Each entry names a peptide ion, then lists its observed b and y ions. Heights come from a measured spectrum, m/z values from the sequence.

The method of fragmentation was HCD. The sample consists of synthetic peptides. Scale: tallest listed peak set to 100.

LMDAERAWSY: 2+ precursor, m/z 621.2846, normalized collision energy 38
182.081 60 y1
245.132 8 b2
269.113 16 y2
360.159 7 b3
455.193 10 y3
526.230 11 y4
682.331 17 y5
716.340 10 b6
811.373 13 y6
882.410 47 y7
973.456 7 b8
997.437 100 y8
1128.478 32 y9

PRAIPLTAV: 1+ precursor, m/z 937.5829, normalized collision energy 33
254.161 70 b2
290.171 10 y3
325.198 29 b3
438.282 60 b4
500.308 100 y5
820.504 18 b8

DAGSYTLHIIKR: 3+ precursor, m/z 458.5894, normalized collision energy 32
175.119 62 y1
187.071 44 b2
244.093 9 b3
303.214 16 y2
331.125 2 b4
333.724 44 y5(2+)
390.266 20 y6(2+)
416.298 39 y3
440.790 36 y7(2+)
522.322 38 y8(2+)
529.382 65 y4
565.838 25 y9(2+)
594.348 100 y10(2+)
629.867 4 y11(2+)
666.441 98 y5
779.525 39 y6
880.573 34 y7
1043.636 4 y8

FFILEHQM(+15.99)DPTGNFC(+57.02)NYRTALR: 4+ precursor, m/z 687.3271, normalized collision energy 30
175.119 13 y1
288.203 1 y2
295.144 72 b2
359.240 1 y3
408.228 10 b3
447.251 1 y7(2+)
460.288 2 y4
521.312 1 b4
523.925 12 y13(3+)
527.267 4 y8(2+)
589.271 1 b9(2+)
600.801 3 y9(2+)
653.965 1 y16(3+)
657.822 5 y10(2+)
686.333 21 y11(2+)
699.651 36 y17(3+)
736.857 13 y12(2+)
742.665 13 y18(3+)
780.360 43 y19(3+)
785.383 100 y13(2+)
787.414 3 b6
818.055 92 y20(3+)
842.897 15 y14(2+)
867.078 20 y21(3+)
915.472 2 b7
916.414 10 y15(2+)
980.444 14 y16(2+)
1048.973 3 y17(2+)
1170.036 2 y19(2+)
1177.535 3 b9

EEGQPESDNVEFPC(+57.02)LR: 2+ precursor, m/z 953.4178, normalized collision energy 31
175.119 4 y1
259.092 11 b2
288.203 2 y2
316.114 3 b3
444.173 12 b4
448.234 3 y3
541.225 1 b5
545.286 68 y4
670.268 2 b6
692.355 35 y5
731.835 73 y12(2+)
795.865 1 y13(2+)
821.397 37 y6
824.375 1 y14(2+)
920.466 9 y7
1034.509 17 y8
1085.438 3 b10
1149.536 13 y9
1214.481 3 b11
1236.568 26 y10
1361.549 1 b12
1365.610 5 y11
1462.663 100 y12
1647.743 1 y14

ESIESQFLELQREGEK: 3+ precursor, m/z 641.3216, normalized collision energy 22
147.113 1 y1
217.082 4 b2
330.166 1 b3
333.177 1 y3
373.693 1 y6(2+)
430.235 3 y7(2+)
459.209 1 b4
494.757 7 y8(2+)
551.299 8 y9(2+)
624.833 21 y10(2+)
688.862 24 y11(2+)
732.378 100 y12(2+)
796.899 79 y13(2+)
853.441 20 y14(2+)
896.957 5 y15(2+)